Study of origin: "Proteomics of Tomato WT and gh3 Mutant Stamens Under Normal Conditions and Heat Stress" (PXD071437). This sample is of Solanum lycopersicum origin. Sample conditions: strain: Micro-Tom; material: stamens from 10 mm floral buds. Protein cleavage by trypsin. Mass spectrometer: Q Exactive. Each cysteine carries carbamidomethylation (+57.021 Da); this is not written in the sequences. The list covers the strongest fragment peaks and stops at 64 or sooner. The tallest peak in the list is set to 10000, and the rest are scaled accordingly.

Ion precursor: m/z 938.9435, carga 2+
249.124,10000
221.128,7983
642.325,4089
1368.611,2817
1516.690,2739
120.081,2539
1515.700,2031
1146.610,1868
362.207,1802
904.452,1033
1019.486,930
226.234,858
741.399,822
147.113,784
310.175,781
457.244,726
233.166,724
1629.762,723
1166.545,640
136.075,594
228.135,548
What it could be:
1) TFIFSDFDYVGGAFYK | 0.99
Chemical formula: C93H121N17O25; Backbone bonds with an ion: 11 of 15; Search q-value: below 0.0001; Protein's organism: Solanum lycopersicum; Observed mass: 1875.872 Da; Residues the ladder does not order: T1-F2, S5-D6, G11-A13
What each peak is:
m/z 120.081: imm(F)
m/z 136.075: imm(Y)
m/z 147.113: y1
m/z 221.128: a2
m/z 249.124: b2
m/z 310.175: y2
m/z 362.207: b3
m/z 457.244: y3
m/z 642.325: y6
m/z 741.399: y7
m/z 904.452: y8
m/z 1019.486: y9
m/z 1166.545: y10
m/z 1368.611: y12
m/z 1515.700: y13
m/z 1516.690: y13 isotope